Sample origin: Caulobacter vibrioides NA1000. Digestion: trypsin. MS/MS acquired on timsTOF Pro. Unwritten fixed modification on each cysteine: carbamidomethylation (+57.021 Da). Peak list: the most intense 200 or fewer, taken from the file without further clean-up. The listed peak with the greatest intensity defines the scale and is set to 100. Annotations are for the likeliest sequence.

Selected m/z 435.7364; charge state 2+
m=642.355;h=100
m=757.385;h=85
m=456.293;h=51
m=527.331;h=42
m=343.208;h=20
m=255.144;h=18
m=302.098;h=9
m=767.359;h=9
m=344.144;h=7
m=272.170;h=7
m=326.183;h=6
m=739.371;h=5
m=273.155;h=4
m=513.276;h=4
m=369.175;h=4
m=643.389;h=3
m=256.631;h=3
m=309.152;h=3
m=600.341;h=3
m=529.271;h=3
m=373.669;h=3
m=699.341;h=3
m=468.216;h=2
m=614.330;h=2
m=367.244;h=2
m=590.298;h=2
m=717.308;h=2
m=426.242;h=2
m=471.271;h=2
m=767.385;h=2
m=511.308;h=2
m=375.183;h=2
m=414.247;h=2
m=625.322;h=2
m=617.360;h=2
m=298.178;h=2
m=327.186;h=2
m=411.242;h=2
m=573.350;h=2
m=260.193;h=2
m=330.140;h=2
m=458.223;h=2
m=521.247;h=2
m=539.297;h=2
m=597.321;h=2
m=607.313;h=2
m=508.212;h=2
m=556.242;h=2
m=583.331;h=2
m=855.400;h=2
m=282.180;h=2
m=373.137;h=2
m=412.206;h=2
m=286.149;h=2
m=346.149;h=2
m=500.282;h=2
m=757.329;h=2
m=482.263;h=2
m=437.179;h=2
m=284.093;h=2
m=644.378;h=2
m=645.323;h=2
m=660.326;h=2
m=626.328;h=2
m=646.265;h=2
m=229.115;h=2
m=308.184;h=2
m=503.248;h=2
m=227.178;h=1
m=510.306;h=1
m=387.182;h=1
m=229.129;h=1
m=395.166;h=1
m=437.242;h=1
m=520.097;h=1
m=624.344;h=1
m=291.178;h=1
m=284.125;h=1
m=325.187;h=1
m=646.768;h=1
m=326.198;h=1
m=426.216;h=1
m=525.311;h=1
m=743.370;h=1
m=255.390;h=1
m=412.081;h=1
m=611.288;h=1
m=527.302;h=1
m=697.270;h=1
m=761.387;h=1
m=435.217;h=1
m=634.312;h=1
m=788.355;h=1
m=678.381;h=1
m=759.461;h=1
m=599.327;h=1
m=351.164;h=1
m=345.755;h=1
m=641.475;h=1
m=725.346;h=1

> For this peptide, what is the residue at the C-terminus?
R = arginine.

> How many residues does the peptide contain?
A total of 8 residues.

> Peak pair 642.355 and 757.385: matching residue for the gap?
Here the gap is 115.030, a match for aspartate (D) with its residue mass of 115.027.

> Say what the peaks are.
y2 +PR at 272.17 | y3 +A at 343.21 | y4 +L at 456.29 | y5 +A at 527.33 | y6 +D at 642.36 | y7 +D at 757.39 | b2 +LD at 229.12 | b3 +D at 344.14 | y2-NH3 at 255.14 | y3-NH3 at 326.18 | y5-NH3 at 510.31 | y6-H2O at 624.34 | y6-NH3 at 625.32 | y7-H2O at 739.37 | int LAP at 282.18 | int DDA at 302.10 | y3-NH3 iso1 at 327.19 | y6-NH3 iso1 at 626.33

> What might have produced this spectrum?
LDDALAPR (0.99)

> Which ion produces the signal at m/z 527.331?
m/z 527.331, ion y5, the last 5 residues (ALAPR), charge 1+.

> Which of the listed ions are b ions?
b2 and b3.

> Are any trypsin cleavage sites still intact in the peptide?
No, none.

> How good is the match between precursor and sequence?
The calculated m/z equals 435.7376; accordingly, the error equals -2.8 ppm.